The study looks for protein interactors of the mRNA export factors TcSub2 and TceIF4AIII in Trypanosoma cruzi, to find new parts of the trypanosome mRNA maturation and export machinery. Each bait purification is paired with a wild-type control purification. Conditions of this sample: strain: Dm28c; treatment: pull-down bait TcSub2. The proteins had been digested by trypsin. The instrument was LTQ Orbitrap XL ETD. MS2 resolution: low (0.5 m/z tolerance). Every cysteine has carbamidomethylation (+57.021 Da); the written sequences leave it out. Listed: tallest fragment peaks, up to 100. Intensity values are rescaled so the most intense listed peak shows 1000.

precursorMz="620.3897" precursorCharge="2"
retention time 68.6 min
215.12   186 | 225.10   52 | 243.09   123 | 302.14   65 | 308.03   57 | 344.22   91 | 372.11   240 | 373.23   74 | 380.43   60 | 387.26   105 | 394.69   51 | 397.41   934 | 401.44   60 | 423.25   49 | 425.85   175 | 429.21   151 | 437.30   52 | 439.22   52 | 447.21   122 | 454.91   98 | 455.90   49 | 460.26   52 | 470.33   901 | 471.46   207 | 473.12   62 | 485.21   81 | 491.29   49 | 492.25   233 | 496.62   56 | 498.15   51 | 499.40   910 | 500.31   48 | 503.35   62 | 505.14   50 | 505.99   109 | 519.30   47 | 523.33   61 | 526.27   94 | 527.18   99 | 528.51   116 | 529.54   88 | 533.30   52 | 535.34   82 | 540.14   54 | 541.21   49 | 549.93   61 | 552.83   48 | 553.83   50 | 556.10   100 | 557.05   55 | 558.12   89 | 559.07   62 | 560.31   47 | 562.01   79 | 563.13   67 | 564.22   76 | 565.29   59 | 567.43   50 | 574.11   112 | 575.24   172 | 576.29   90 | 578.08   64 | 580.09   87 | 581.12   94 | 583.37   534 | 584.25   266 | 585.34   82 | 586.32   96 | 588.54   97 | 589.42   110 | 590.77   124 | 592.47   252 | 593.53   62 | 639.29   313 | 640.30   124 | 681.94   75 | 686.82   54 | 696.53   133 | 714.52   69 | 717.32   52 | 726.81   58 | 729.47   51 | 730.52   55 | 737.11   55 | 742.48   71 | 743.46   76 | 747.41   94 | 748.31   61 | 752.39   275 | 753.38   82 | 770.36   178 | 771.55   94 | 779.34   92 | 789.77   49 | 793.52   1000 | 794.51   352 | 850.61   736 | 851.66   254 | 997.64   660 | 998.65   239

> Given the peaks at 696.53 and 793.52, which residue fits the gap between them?
Observed 96.99, residue mass 97.05, matched to proline (P).

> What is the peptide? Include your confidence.
EIFGPIIPIIK
Probability correct: 99%

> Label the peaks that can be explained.
m/z 215.12: a2
m/z 225.10: b2-18
m/z 243.09: b2
m/z 372.11: b3-18
m/z 397.41: y7^2
m/z 425.85: y8^2
m/z 429.21: b4-18
m/z 447.21: b4
m/z 470.33: y4
m/z 471.46: y4+i
m/z 499.40: y9^2
m/z 526.27: b5-18
m/z 556.10: y10^2
m/z 583.37: y5
m/z 584.25: y5+i
m/z 639.29: b6-18
m/z 640.30: b6-18+i
m/z 696.53: y6
m/z 742.48: a7
m/z 752.39: b7-18
m/z 753.38: b7-18+i
m/z 770.36: b7
m/z 771.55: b7+i
m/z 793.52: y7
m/z 794.51: y7+i
m/z 850.61: y8
m/z 851.66: y8+i
m/z 997.64: y9
m/z 998.65: y9+i

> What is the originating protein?
Aldehyde dehydrogenase (TCDM_03177, V5BU29), residues 407 to 417.

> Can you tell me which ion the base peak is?
The signal at m/z 793.52 corresponds to y7, namely the last 7 residues (PIIPIIK), charge 1+.

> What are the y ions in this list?
y4, y5, y6, y7, y8, y9 and y10.

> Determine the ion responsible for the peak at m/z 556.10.
The peak at m/z 556.10 belongs to y10^2, i.e. the last 10 residues (IFGPIIPIIK), charge 2+.